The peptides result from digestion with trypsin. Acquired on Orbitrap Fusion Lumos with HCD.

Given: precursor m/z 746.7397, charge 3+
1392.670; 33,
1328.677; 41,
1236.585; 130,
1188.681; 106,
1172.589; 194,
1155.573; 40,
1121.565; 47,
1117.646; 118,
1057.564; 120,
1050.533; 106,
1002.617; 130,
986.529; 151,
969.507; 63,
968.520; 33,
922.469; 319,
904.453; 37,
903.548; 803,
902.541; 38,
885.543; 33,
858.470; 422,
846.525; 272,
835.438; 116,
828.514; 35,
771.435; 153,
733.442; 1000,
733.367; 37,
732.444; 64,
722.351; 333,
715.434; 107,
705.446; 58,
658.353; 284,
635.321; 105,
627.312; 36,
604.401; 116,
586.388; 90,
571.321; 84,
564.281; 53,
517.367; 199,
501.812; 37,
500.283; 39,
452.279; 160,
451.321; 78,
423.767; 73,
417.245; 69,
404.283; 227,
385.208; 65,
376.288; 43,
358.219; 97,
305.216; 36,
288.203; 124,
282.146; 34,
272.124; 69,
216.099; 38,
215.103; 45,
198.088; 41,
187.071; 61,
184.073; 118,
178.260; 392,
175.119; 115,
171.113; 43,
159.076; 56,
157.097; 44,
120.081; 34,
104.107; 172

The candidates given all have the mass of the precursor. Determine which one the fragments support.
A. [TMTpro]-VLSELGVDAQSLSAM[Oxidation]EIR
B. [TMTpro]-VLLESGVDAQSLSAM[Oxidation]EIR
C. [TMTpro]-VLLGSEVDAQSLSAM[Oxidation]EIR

Best fit: A

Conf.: 99%
Explained peaks: y(1)+ 175.119; y(2)+ 288.203; y(3)+ 417.245; y(4)+ 564.281; y(5)+ 635.321; y(6)+ 722.351; y(7)+ 835.438; y(8)+ 922.469; y(9)+ 1050.533; y(10)+ 1121.565; y(11)+ 1236.585; y(13)+ 1392.670; b(1)+ 404.283; b(2)+ 517.367; b(3)+ 604.401; b(4)+ 733.442; b(5)+ 846.525; b(6)+ 903.548; b(7)+ 1002.617; b(8)+ 1117.646; b(9)+ 1188.681; y(4)-CH4SO+ 500.283; y(5)-CH4SO+ 571.321; y(6)-CH4SO+ 658.353; y(7)-CH4SO+ 771.435; y(8)-CH4SO+ 858.470; y(8)-H2O+ 904.453; y(9)-CH4SO+ 986.529; y(10)-CH4SO+ 1057.564; y(11)-CH4SO+ 1172.589; y(13)-CH4SO+ 1328.677; b(3)-H2O+ 586.388; b(4)-H2O+ 715.434; b(5)-H2O+ 828.514; b(6)-H2O+ 885.543; a(1)+ 376.288; a(4)+ 705.446; internal GV 157.097; internal SA 159.076; internal LG 171.113; internal DA 187.071; internal QS-H2O 198.088; internal VD 215.103; internal QS 216.099; internal GVD 272.124; internal LGVD 385.208; intact tag 305.216